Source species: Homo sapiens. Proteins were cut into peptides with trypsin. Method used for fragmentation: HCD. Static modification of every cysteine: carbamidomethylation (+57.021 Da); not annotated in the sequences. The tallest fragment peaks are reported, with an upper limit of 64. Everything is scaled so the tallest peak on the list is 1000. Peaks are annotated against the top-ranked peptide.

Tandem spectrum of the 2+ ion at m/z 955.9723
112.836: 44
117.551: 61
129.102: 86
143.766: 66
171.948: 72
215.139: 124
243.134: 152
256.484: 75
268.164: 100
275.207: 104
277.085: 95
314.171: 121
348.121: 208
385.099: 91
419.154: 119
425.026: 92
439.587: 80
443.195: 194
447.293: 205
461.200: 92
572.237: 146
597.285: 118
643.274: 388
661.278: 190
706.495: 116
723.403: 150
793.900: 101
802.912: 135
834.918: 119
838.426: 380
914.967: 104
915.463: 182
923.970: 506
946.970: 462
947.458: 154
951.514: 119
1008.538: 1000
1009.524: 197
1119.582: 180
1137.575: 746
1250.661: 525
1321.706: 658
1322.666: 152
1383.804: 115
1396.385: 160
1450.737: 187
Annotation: 275.207: y2 +KK, 447.293: y4 +TA, 723.403: y6 +FE, 838.426: y7 +D, 951.514: y8 +L, 1008.538: y9 +G, 1137.575: y10 +E, 1250.661: y11 +L, 1321.706: y12 +A, 1450.737: y13 +E, 834.918: y15++ +AM[+15.9949], 243.134: b2 +EL, 314.171: b3 +A, 461.200: b4 +M[+15.9949], 661.278: b6 +EA, 129.102: y1-H2O, 802.912: y15-CH4SO++, 443.195: b4-H2O, 572.237: b5-H2O, 597.285: b6-CH4SO, 643.274: b6-H2O, 1009.524: b10-CH4SO, 215.139: a2, 923.970: p-CH4SO++, 946.970: p-H2O++, 947.458: p-NH3++, 277.085: int. M[+15.9949]E, 348.121: int. AM[+15.9949]E
Possible sequences:
1) ELAM[+15.9949]EALEGLDFETAKK (0.99)
Mods: oxidation on M4
Mass error: -2.2 ppm
Bonds covered: 12 of 16
Source protein: Intraflagellar transport protein 122 homolog (IFT122, Q9HBG6)
Organism: Homo sapiens
Neutral mass: 1909.930 Da